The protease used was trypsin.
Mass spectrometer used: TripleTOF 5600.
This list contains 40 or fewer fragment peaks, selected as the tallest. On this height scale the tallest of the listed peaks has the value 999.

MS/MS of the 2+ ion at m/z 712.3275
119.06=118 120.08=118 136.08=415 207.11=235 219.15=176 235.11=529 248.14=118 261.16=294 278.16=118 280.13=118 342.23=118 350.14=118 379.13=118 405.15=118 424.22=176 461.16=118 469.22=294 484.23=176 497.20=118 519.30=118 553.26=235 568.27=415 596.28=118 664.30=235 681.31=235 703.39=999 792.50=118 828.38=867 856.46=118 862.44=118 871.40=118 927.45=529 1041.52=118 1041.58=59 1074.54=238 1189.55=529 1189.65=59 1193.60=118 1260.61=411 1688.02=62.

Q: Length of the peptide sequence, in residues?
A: The peptide is 12 residues long.

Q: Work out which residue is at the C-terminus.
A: K, lysine.

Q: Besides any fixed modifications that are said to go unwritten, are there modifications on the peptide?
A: No, none.

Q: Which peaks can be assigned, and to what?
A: [(261.16, "y3"), (424.22, "y4"), (553.26, "y5"), (681.31, "y6"), (828.38, "y7"), (927.45, "y8"), (1074.54, "y9"), (1189.55, "y10"), (1260.61, "y11"), (235.11, "b2"), (350.14, "b3"), (497.20, "b4"), (596.28, "b5"), (871.40, "b7"), (664.30, "y6-NH3"), (207.11, "a2"), (120.08, "imm. F"), (136.08, "imm. Y")]

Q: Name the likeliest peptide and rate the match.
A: YADFVFQEYGGK [99%]